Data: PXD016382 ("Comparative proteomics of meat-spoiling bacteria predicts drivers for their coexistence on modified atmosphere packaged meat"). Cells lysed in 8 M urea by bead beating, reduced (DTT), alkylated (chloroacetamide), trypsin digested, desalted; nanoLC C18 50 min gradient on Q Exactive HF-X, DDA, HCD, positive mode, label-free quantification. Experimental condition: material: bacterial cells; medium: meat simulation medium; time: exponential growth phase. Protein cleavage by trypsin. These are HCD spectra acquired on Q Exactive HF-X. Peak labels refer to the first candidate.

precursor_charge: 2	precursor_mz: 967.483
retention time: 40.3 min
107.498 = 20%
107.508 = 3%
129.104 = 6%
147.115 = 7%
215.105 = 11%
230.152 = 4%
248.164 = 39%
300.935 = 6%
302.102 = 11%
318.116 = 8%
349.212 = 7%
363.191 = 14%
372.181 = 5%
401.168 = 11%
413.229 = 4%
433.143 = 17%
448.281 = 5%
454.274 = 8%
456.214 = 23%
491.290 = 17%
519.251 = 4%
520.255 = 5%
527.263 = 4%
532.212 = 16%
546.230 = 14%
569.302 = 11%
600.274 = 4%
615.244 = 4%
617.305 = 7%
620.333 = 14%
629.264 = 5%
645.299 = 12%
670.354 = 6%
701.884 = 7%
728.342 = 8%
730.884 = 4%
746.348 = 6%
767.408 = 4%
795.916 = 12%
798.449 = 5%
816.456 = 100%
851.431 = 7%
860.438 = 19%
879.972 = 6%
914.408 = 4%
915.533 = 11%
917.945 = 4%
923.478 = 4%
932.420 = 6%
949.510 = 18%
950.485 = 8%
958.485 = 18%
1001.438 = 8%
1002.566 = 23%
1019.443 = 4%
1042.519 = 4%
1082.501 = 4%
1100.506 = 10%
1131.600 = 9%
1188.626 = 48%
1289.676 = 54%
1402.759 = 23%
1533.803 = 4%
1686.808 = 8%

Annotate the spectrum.
y1 = 147.115 | y2 = 248.164 | y3 = 363.191 | y4 = 491.290 | y5 = 620.333 | y7 = 816.456 | y8 = 915.533 | y9 = 1002.566 | y10 = 1131.600 | y11 = 1188.626 | y12 = 1289.676 | y13 = 1402.759 | y13^2 = 701.884 | y14 = 1533.803 | y14^2 = 767.408 | y15^2 = 795.916 | y16^2 = 860.438 | y17^2 = 917.945 | b2 = 215.105 | b4 = 401.168 | b5 = 532.212 | b6 = 645.299 | b7 = 746.348 | b9 = 932.420 | b10 = 1019.443 | b16 = 1686.808 | y1-18 = 129.104 | y2-18 = 230.152 | y7-18 = 798.449 | y16-18^2 = 851.431 | b7-18 = 728.342 | b9-18 = 914.408 | b10-18 = 1001.438 | b11-18 = 1100.506 | a6 = 617.305 | p-18^2 = 958.485 | internal-DEG = 302.102 | internal-EGM = 318.116 | internal-DEGM = 433.143 | internal-PVEK = 454.274 | internal-PVEKD = 569.302

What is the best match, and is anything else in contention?
VDEGMLTGESVPVEKDTK
Certainty: high

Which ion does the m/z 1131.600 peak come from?
Ion y10 is the peak at m/z 1131.600: the last 10 residues (ESVPVEKDTK), charge 1+.